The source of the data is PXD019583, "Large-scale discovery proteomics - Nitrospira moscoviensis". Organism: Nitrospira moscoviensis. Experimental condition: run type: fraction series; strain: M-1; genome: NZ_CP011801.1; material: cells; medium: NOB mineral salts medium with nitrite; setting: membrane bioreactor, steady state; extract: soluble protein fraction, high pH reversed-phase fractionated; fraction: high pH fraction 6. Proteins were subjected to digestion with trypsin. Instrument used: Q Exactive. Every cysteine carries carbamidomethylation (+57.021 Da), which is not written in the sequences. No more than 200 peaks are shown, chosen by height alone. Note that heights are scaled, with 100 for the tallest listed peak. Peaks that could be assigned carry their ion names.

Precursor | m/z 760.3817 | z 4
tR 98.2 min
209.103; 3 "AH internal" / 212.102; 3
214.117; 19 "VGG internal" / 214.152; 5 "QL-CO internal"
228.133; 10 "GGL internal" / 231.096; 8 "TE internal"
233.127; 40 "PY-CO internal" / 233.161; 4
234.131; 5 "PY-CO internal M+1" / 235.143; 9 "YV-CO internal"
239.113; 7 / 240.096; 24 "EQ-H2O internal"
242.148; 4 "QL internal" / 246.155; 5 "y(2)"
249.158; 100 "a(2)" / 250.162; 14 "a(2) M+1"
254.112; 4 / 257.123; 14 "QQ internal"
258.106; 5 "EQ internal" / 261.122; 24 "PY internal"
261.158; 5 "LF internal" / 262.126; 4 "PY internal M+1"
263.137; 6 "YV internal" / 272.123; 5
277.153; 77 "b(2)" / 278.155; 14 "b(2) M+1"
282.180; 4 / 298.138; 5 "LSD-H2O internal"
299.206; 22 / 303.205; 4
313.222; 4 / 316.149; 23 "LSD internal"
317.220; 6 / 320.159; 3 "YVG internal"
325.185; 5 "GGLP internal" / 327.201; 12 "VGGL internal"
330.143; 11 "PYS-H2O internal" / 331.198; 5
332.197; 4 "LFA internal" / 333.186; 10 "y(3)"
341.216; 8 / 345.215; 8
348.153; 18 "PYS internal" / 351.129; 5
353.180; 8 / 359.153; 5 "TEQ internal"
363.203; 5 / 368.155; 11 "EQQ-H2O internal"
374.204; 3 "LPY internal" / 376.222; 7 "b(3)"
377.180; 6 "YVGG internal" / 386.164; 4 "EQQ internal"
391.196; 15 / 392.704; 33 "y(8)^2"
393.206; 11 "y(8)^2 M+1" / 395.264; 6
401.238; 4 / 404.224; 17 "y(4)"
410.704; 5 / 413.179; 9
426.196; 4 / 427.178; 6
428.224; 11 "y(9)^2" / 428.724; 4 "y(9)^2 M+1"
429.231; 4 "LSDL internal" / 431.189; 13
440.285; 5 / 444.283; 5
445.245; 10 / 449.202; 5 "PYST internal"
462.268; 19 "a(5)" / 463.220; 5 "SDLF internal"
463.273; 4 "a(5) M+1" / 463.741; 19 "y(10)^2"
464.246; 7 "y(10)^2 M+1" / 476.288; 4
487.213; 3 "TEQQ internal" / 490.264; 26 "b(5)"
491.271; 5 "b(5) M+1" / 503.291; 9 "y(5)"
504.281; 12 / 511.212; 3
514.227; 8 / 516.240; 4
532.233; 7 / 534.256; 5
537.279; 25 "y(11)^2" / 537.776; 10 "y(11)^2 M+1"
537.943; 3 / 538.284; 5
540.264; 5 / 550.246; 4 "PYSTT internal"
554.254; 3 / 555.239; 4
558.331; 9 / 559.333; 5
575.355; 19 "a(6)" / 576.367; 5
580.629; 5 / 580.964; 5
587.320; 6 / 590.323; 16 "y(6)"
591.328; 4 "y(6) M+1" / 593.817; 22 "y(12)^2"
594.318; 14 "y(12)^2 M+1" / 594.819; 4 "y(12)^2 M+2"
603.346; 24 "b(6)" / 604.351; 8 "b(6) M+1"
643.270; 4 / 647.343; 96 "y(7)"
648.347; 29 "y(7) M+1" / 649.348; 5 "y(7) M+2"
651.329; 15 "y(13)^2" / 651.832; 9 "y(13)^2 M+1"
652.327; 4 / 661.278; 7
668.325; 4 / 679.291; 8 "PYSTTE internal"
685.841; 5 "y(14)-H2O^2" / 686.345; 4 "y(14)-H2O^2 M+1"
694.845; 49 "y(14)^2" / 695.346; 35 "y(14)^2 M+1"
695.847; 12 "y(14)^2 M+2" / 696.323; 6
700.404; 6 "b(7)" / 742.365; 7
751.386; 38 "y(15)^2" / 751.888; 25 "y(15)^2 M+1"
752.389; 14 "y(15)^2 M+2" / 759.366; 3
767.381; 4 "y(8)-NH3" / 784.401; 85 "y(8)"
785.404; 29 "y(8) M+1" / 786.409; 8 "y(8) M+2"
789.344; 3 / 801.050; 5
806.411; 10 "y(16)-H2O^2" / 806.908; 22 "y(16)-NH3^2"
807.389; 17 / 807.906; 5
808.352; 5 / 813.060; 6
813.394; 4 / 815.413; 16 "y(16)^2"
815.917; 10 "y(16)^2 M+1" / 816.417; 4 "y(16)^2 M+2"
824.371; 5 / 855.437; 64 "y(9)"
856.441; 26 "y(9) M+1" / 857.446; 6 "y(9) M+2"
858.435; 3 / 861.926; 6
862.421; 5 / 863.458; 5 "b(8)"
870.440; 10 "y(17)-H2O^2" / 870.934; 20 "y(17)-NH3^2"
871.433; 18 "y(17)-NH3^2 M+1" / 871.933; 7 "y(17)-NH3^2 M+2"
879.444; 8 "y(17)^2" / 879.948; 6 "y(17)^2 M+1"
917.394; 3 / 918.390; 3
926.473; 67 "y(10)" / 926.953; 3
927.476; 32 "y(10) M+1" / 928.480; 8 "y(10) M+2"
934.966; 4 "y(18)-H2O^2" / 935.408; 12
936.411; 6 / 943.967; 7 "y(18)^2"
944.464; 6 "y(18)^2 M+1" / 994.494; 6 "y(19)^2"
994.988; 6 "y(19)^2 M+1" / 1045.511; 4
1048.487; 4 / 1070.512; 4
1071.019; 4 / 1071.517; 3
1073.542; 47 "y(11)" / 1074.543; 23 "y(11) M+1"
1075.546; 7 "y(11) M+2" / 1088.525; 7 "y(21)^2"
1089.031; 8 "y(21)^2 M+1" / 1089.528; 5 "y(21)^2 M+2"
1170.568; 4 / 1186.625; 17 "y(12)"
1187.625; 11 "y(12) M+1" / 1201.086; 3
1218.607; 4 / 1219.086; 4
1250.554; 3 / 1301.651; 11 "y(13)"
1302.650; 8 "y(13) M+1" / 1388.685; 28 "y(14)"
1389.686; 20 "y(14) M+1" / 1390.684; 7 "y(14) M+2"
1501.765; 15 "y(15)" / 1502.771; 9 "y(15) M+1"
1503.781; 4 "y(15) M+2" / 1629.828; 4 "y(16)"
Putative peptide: IYVGGLPYSTTEQQLSDLFAAHGSVASAR
Certainty: very high
Mods: none
Elemental formula: C135H208N36O44
Calculated monoisotopic mass: 3037.5145 Da
Share of listed intensity explained: 81%
Bond coverage: 24 of 28
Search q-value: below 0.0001
From protein: Putative RNA-binding protein RbpA (rbpA, A0A0K2GGK5)
Residues the ladder does not order: I1-Y2, S9-T10, A28-R29